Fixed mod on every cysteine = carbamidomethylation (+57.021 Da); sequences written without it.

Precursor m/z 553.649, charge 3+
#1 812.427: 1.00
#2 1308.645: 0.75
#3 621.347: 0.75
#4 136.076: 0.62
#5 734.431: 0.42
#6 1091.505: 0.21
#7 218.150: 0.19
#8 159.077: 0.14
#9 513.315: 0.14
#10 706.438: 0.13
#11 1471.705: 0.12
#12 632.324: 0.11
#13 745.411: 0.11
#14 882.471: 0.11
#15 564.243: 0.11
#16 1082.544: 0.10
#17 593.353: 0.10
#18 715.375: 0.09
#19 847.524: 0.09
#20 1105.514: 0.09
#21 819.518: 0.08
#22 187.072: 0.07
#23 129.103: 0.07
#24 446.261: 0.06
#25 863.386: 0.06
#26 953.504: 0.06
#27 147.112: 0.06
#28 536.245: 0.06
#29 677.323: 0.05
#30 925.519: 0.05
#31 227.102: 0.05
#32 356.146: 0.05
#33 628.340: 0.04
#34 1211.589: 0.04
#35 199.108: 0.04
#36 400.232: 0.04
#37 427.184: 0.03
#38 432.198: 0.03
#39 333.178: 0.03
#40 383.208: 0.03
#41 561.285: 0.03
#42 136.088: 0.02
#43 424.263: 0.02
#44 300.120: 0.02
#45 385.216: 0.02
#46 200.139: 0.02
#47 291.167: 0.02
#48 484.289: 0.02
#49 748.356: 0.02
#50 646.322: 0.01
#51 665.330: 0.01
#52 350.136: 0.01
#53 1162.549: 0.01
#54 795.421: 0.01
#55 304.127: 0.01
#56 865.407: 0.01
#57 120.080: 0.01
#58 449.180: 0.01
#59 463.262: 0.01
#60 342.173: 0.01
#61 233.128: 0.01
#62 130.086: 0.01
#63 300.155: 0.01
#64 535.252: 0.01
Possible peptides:
- LRDVHIIPSDLPQR, probability 99%
PTMs: none | Elemental formula: C73H123N23O21 | Calculated mass: 1657.9264 Da | Bonds covered: 8 of 13 | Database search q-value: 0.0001 | From protein: Membrane-bound transcription factor site-1 protease (LOC113494015, A0A7E5VIB2) | Organism: Trichoplusia ni | Precursor neutral mass: 1657.925 Da | Order taken from the database: L1-V4, P12-R14
Peak labels: [(300.12, "internal-PSD"), (383.21, "y3-NH3"), (400.23, "y3"), (424.26, "b7(2+)"), (463.26, "y8(2+)"), (484.29, "b4"), (513.32, "y4"), (593.35, "a5"), (621.35, "b5"), (628.34, "y5"), (706.44, "a6"), (715.38, "y6"), (734.43, "b6"), (812.43, "y7"), (819.52, "a7"), (847.52, "b7"), (925.52, "y8")]

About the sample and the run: The study covers Spodoptera frugiperda and Trichoplusia ni. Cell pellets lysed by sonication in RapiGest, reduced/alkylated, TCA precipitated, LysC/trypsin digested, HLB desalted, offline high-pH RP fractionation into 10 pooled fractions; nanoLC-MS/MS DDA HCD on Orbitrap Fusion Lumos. Conditions of this sample: strain: High Five; material: cells; extract: tryptic peptides, high pH reversed-phase prefractionated; method: MaxQuant Andromeda peak list, HCD FTMS. The digesting enzyme was trypsin. Multiply charged fragments may be listed at their singly charged m/z, since the data were charge-deconvoluted.